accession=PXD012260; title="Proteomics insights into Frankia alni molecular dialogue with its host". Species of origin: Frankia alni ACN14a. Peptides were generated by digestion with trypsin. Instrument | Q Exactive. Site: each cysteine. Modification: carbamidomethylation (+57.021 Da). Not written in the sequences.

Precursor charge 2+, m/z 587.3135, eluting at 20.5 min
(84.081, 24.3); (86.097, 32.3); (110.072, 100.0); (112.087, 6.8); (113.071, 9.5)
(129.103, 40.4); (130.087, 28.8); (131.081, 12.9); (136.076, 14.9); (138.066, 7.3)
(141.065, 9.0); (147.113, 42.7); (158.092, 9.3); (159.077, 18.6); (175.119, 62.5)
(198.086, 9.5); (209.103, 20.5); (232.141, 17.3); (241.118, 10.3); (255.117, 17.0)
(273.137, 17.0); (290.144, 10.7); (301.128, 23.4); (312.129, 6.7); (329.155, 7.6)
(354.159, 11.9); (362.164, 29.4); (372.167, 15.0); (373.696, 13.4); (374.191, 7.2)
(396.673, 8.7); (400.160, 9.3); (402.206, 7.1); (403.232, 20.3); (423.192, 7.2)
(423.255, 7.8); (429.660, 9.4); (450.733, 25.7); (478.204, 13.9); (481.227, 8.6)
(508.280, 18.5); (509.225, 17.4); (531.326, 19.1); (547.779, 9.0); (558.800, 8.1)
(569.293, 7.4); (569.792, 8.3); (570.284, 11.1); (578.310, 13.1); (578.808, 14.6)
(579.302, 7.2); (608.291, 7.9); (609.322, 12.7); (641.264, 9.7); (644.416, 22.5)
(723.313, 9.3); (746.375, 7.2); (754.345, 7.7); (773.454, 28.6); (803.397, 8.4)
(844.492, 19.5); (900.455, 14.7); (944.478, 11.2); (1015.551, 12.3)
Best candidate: GTGNAELKLDR
P(correct): 99%
Modified residues: none | Elemental formula: C48H84N16O18 | Theoretical neutral mass: 1172.6149 Da | Matched intensity: 36% | Backbone bonds with an ion: 9 of 10 | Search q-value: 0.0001 | Residues the ladder does not order: G3-N4
Peak labels: 84.08: immonium K-NH3, 86.10: immonium L/I, 112.09: immonium R-NH3, 131.08: a2, 141.07: b2-H2O, 158.09: y1-NH3, 159.08: b2, 175.12: y1, 198.09: b3-H2O, 290.14: y2, 312.13: b4-H2O, 403.23: y3, 508.28: y9^2, 531.33: y4, 558.80: y10^2, 578.31: p-H2O^2, 578.81: p-NH3^2, 644.42: y5, 773.45: y6, 844.49: y7, 1015.55: y9